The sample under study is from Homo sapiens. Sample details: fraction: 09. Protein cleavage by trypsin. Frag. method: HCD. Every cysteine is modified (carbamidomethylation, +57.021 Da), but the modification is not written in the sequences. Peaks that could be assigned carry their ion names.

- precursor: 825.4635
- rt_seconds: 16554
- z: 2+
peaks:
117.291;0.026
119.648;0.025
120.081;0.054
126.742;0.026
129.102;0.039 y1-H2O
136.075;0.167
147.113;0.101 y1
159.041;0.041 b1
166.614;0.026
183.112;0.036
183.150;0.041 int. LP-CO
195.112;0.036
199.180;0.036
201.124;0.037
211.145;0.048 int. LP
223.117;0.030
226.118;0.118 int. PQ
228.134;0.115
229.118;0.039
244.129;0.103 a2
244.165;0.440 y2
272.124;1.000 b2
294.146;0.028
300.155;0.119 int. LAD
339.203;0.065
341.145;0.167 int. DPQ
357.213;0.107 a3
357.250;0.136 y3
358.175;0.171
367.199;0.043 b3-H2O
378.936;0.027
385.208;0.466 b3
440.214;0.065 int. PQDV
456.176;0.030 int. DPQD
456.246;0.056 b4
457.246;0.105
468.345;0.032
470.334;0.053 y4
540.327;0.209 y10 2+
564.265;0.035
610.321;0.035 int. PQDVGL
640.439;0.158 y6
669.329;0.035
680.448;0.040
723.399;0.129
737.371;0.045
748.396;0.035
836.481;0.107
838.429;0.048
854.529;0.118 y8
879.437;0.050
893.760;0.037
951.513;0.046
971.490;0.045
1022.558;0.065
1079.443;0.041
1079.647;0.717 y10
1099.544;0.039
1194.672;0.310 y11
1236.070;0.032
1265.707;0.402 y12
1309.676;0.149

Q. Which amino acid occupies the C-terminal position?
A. Lysine (K).

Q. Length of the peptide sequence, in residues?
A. 15 residues long.

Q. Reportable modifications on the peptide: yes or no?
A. Yes. Modification entry: carbamylation on the N-terminus.

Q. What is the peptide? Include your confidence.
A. [Carbamyl]-DLLADPQDVGLLLPK
Match confidence: confident, 99%

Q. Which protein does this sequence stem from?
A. Gastric triacylglycerol lipase (LIPF, P07098), residues 343 to 357.

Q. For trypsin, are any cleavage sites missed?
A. No missed sites.